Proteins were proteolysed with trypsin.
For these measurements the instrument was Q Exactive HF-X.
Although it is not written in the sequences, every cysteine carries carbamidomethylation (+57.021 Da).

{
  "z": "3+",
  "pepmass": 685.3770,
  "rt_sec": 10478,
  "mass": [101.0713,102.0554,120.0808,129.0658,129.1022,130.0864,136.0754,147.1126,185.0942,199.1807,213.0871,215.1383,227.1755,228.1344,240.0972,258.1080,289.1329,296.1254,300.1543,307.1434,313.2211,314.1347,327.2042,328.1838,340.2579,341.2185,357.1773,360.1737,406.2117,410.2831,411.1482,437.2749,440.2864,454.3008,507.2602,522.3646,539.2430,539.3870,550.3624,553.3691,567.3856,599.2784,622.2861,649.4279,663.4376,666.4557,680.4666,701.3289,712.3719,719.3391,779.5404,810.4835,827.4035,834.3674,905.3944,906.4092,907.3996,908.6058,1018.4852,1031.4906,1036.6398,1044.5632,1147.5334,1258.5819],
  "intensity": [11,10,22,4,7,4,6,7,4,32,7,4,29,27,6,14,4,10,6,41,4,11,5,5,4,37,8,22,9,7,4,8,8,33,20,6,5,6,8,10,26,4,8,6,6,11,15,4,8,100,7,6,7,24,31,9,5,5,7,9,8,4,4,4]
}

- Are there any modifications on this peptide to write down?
  Modifications to report: none.

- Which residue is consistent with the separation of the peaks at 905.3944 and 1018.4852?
  They sit 113.0908 apart, and that matches leucine or isoleucine (L/I) (residue mass 113.0841).

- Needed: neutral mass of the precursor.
  With 1.00728 as the proton mass, (m/z − 1.00728) × 3 = 2053.109 Da.

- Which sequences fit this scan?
  1) LIINLLVQELADPDTVCK (0.99)

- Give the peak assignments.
  imm. Q = 101.0713 | imm. E = 102.0554 | y1-H2O = 129.1022 | y1-NH3 = 130.0864 | y1 = 147.1126 | a2 = 199.1807 | DP internal = 213.0871 | b2 = 227.1755 | IN internal = 228.1344 | QE-H2O internal = 240.0972 | QE internal = 258.1080 | y2-H2O = 289.1329 | PDT-H2O internal = 296.1254 | LAD internal = 300.1543 | y2 = 307.1434 | PDT internal = 314.1347 | b3 = 340.2579 | IIN internal = 341.2185 | VQE internal = 357.1773 | y6++ = 360.1737 | y3 = 406.2117 | b4-NH3 = 437.2749 | NLLV internal = 440.2864 | b4 = 454.3008 | y4 = 507.2602 | b5-NH3 = 550.3624 | b5 = 567.3856 | y5 = 622.2861 | b6-NH3 = 663.4376 | b6 = 680.4666 | y6-H2O = 701.3289 | y6 = 719.3391 | b7 = 779.5404 | y7 = 834.3674 | y8 = 905.3944 | y9 = 1018.4852 | b9 = 1036.6398 | y10 = 1147.5334

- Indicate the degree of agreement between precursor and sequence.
  We calculate m/z 685.3783, so the error is -1.8 ppm.

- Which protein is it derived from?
  Pulmonary surfactant-associated protein B (DPMN_026118, A0A9D4LRY6, Dreissena polymorpha), residues 846 to 863.

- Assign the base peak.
  Ion: y6. m/z: 719.3391. Corresponds to the last 6 residues (PDTVCK), charge 1+.

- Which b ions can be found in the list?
  b2, b3, b4, b5, b6, b7 and b9.